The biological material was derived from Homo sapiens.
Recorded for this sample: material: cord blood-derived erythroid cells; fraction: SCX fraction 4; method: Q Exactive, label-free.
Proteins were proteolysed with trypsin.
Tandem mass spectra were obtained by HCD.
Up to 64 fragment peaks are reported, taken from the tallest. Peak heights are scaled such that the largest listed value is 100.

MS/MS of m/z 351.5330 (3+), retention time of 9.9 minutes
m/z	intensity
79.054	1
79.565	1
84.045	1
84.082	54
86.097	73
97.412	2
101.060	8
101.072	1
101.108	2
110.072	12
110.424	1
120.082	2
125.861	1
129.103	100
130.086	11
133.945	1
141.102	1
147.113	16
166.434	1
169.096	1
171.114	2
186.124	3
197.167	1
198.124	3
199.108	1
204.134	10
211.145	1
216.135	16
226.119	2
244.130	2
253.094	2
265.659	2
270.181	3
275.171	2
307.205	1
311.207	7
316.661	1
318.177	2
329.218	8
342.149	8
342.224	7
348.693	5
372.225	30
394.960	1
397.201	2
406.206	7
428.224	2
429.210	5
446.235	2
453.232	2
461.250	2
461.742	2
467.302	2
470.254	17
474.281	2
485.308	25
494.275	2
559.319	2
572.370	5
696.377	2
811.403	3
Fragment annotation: 147.113 y1 +K; 204.134 y2 +G; 318.177 y3 +N; 446.235 y4 +Q; 559.319 y5 +I; 696.377 y6 +H; 348.693 y6++; 811.403 y7 +D; 406.206 y7++; 470.254 y8++ +K; 494.275 b4; 129.103 y1-H2O; 130.086 y1-NH3; 186.124 y2-H2O; 428.224 y4-H2O; 429.210 y4-NH3; 397.201 y7-H2O++; 461.250 y8-H2O++; 461.742 y8-NH3++; 329.218 a3; 84.045 Q-NH3 immonium; 84.082 K-NH3 immonium; 86.097 L/I immonium; 101.072 Q immonium; 101.108 K immonium; 110.072 H immonium
Possible peptides:
* IKDHIQNGK (prob. 99%)
Mods: none | Molecular formula: C45H77N15O14 | Calculated mass: 1051.5774 Da | Explained intensity: 70% | Backbone bonds with an ion: 8 of 8 | Order not fixed by the main ion series: none